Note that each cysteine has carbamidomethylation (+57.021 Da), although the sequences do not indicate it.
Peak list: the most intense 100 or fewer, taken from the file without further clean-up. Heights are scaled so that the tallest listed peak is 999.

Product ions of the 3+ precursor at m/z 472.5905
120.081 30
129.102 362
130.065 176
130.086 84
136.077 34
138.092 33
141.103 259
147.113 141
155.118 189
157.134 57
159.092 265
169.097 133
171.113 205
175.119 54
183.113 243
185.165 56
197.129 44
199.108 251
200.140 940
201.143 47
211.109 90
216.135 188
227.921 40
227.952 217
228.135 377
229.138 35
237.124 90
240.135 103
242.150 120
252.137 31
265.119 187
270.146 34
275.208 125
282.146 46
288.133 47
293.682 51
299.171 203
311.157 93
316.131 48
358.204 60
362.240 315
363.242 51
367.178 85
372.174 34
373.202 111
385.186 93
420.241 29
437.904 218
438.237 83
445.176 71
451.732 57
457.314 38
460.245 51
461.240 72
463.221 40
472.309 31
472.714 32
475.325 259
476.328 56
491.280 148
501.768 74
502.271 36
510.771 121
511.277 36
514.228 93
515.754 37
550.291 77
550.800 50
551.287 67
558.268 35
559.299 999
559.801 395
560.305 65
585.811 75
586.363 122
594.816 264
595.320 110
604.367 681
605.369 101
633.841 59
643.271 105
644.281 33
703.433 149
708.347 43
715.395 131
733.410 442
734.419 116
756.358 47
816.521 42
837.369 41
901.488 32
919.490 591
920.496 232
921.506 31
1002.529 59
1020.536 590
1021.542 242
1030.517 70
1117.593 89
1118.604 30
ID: NLAPTWEELSKK
Assignment confidence: 0.99
Mods: none | Molecular formula: C64H102N16O20 | Monoisotopic mass: 1414.7456 Da | Matched intensity: 77% | Cleavages seen: 10 of 11
Annotated peaks: y1 +K at 147.113 | y2 +K at 275.208 | y3 +S at 362.240 | y4 +L at 475.325 | y5 +E at 604.367 | y6 +E at 733.410 | y7 +W at 919.490 | y7 2+ at 460.245 | y8 +T at 1020.536 | y8 2+ at 510.771 | y9 +P at 1117.593 | y9 2+ at 559.299 | y9 3+ at 373.202 | y10 2+ +A at 594.816 | b2 +NL at 228.135 | b3 +A at 299.171 | y1-H2O at 129.102 | y1-NH3 at 130.086 | y4-H2O at 457.314 | y5-H2O 2+ at 293.682 | y6-H2O at 715.395 | y6-H2O 2+ at 358.204 | y7-NH3 2+ at 451.732 | y8-H2O at 1002.529 | y8-H2O 2+ at 501.768 | y9-H2O 2+ at 550.291 | y10-H2O 2+ at 585.811 | b2-NH3 at 211.109 | b3-NH3 at 282.146 | a2 at 200.140 | internal-AP-CO at 141.103 | internal-AP at 169.097 | internal-PT-CO at 171.113 | internal-PT at 199.108 | internal-SK at 216.135 | internal-APT-H2O at 252.137 | internal-APT at 270.146 | internal-TW at 288.133 | internal-WE at 316.131 | internal-PTW-H2O at 367.178 | internal-EEL at 372.174 | internal-PTW at 385.186 | internal-PTWE at 514.228 | internal-PTWEE at 643.271 | internal-PTWEEL at 756.358 | imm W at 159.092 | a2 13C at 201.143 | b2 13C at 229.138 | y3 13C at 363.242 | y4 13C at 476.328 | y8-H2O 2+ 13C at 502.271 | y8 2+ 13C at 511.277 | y9 2+ 13C at 559.801 | y9 2+ 13C2 at 560.305 | y10 2+ 13C at 595.320 | y5 13C at 605.369 | y6 13C at 734.419 | y7 13C at 920.496 | y7 13C2 at 921.506 | y8 13C at 1021.542 | y9 13C at 1118.604
Another precursor seems to contribute: GALVLGSSLK, 2+, precursor 472.79. Ions: b3 at 242.150 | y5 at 491.280 | y7 at 703.433 | y8 at 816.521

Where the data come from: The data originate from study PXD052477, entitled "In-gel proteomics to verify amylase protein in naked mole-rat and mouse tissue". The study's record names Mus musculus and Heterocephalus glaber. Tissue homogenized in RIPA, SDS-PAGE, gel bands (22-65 kDa) excised, reduced, alkylated, trypsin digested, StageTip cleanup; nanoLC C18 on Orbitrap Exploris 480 with FAIMS (-40/-60 V), DDA top 12. The sample: extract: in-gel tryptic digest. Peptides were generated by digestion with trypsin. Data were collected with HCD fragmentation on Orbitrap Exploris 480.